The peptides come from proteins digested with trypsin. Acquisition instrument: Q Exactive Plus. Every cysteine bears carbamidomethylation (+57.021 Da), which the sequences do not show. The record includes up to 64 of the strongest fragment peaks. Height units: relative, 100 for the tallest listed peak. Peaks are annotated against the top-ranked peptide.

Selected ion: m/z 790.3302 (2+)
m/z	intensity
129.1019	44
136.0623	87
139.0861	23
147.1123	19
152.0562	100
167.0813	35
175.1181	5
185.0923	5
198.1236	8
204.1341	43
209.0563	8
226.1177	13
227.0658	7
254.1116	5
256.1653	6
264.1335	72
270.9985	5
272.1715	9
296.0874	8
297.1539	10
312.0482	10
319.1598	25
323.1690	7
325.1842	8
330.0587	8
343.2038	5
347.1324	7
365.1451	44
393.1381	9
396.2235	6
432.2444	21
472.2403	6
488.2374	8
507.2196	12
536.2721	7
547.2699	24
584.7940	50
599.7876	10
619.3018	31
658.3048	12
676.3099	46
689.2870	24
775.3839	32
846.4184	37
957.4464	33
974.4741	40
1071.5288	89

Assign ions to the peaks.
mz,ion
147.1123,y1
204.1341,y2
319.1598,y3
432.2444,y4
547.2699,y5
676.3099,y6
775.3839,y7
846.4184,y8
974.4741,y9
1071.5288,y10
536.2721,y10(2+)
584.7940,y11(2+)
129.1019,y1-18
658.3048,y6-18
957.4464,y9-17
619.3018,y12-98(2+)
227.0658,b2-18
198.1236,int. PQ-28
226.1177,int. PQ
297.1539,int. PQA
323.1690,int. PPQ
396.2235,int. PQAV

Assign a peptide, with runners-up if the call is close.
1) EDS[+79.9663]PPQAVEDLDGK (99%)

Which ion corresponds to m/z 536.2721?
The peak at m/z 536.2721 belongs to y10(2+), i.e. the last 10 residues (PQAVEDLDGK), charge 2+.